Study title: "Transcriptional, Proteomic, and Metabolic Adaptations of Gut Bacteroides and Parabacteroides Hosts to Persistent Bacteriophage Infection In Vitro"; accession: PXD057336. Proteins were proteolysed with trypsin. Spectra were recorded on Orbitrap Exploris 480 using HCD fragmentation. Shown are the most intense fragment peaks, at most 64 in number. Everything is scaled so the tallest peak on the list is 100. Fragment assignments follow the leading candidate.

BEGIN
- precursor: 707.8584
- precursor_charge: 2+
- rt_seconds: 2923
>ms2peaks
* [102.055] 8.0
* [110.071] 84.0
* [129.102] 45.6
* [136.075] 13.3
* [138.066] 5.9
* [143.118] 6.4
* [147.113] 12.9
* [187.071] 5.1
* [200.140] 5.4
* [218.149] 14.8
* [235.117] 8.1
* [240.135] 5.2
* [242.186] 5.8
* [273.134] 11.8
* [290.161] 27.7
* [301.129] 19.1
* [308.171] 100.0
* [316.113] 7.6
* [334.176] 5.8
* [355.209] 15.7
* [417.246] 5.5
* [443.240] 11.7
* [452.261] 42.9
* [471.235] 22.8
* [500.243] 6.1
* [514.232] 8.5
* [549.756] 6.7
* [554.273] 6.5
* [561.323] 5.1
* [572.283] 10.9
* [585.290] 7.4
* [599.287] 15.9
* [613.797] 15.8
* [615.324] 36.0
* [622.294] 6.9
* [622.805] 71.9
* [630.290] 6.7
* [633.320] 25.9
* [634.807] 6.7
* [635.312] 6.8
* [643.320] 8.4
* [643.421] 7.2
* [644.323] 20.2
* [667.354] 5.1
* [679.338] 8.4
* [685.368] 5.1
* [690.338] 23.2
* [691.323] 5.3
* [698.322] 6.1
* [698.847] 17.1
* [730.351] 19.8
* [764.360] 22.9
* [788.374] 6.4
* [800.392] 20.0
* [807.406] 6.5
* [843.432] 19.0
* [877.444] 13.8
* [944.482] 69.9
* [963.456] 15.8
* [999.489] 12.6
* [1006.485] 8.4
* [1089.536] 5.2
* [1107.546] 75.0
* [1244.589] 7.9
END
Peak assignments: y1 +K at 147.113 | y2 +A at 218.149 | y3 +H at 355.209 | y4 +P at 452.261 | y5 +Y at 615.324 | y6 +D at 730.351 | y7 +I at 843.432 | y8 +T at 944.482 | y9 +Y at 1107.546 | y9++ at 554.273 | y10++ +H at 622.805 | b3 +GLH at 308.171 | b4 +Y at 471.235 | b5 +T at 572.283 | b6 +I at 685.368 | b7 +D at 800.392 | b8 +Y at 963.456 | b10++ +PH at 599.287 | b11++ +A at 634.807 | y1-H2O at 129.102 | y2-H2O at 200.140 | y9-H2O at 1089.536 | y10-H2O++ at 613.797 | b3-H2O at 290.161 | b6-H2O at 667.354 | a2 at 143.118 | a4 at 443.240 | p-H2O++ at 698.847 | int(PH) at 235.117 | int(HY-CO) at 273.134 | int(HY) at 301.129 | imm. H at 110.071 | imm. Y at 136.075 | b11++ M+1 at 635.312
ID: GLHYTIDYPHAK (confident)
Modified residues: none
Calculated mass: 1413.7041 Da
Share of listed intensity explained: 76%
Backbone bonds with an ion: 10 of 11
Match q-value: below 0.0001
Observed mass: 1413.702 Da
Residues the ladder does not order: G1-L2